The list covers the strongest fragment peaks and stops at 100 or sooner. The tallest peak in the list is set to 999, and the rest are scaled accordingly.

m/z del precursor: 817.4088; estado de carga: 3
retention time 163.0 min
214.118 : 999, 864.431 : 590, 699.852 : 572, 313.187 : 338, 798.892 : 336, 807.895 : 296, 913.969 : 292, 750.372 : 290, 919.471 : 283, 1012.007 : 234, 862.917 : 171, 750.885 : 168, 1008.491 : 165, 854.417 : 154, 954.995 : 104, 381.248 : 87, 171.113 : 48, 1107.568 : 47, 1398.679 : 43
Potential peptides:
#1 GLEQNALQTLEGTDTVGGRAEYK, 0.90
Elemental formula: C103H168N30O39; Error: -1.6 ppm; Intensity explained: 51%; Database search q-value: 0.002; Protein's organism: Pseudomonas putida; Precursor neutral mass: 2449.205 Da
Peak labels: b2 171.113; internal-VGG 214.118; internal-ALQ 313.187; y15(2+) 798.892; y16-17(2+) 854.417; y16(2+) 862.917; y17(2+) 919.471; y18(2+) 954.995; y19(2+) 1012.007

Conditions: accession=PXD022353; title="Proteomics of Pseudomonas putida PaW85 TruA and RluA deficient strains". The sample was obtained from Pseudomonas putida KT2440. Sample details: strain: PaW85 (KT2440 isogenic); material: whole cells; genotype: wild type; medium: M9 glucose + casamino acids; time: mid-log phase. Digestion: trypsin. Data acquired on LTQ Orbitrap XL.